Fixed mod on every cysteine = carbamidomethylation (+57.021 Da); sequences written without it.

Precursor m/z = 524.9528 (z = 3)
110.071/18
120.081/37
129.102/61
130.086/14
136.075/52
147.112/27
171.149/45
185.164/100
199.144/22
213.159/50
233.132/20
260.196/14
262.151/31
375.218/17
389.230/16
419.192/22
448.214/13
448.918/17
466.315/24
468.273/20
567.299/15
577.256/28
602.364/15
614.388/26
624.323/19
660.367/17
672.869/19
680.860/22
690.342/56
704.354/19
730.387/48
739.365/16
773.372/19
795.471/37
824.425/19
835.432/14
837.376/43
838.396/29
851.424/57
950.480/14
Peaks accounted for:
602.364 → y5
375.218 → y6++
672.869 → y11++
448.918 → y11+++
730.387 → y12++
824.425 → b7
120.081 → immonium F
Call: IDNRPIDFGKIER
Reliability: probable
Could also be: none
Calculated monoisotopic mass: 1571.8420 Da
Precursor error: -3.4 ppm
Bond coverage: 4 of 12
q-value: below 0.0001
Organism: Bacteroides intestinalis
Stretches of unproven order: N3-D7, G9-R13

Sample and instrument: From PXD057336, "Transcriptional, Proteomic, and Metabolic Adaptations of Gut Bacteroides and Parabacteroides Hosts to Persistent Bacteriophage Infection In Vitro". Peptides were generated by digestion with trypsin. Instrument: Orbitrap Exploris 480; fragmentation: HCD.